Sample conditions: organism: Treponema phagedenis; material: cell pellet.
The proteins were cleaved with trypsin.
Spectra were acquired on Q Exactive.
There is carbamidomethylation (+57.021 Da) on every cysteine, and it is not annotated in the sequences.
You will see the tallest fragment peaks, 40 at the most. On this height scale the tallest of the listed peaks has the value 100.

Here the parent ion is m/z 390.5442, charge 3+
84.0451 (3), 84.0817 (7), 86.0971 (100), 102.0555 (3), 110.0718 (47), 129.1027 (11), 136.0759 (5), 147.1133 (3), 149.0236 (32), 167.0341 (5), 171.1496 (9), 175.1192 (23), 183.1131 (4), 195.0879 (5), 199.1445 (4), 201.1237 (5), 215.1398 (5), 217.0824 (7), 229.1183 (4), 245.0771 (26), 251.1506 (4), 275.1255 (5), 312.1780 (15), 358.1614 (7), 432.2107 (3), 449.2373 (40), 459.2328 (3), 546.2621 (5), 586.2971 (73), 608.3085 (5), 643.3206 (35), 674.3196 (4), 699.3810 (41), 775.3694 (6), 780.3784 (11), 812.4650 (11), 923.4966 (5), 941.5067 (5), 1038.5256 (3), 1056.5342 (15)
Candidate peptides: {"IDEILHHHR": "very strong, 99%"}
Modified residues: none | Chemical formula: C51H80N18O14 | Error: +0.5 ppm | Bond coverage: 8 of 8 | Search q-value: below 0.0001 | Observed mass: 1168.611 Da | Order taken from the database: none
Peak labels: imm E-H2O = 84.0451, imm L/I = 86.0971, imm E = 102.0555, imm H = 110.0718, y1 = 175.1192, a2 = 201.1237, internal-DE-CO = 217.0824, b2 = 229.1183, internal-DE = 245.0771, internal-LH = 251.1506, internal-HH = 275.1255, y2 = 312.1780, b3 = 358.1614, y3-NH3 = 432.2107, y3 = 449.2373, y4 = 586.2971, y5 = 699.3810, y6 = 812.4650, y7-H2O = 923.4966, y7 = 941.5067, y8-H2O = 1038.5256, y8 = 1056.5342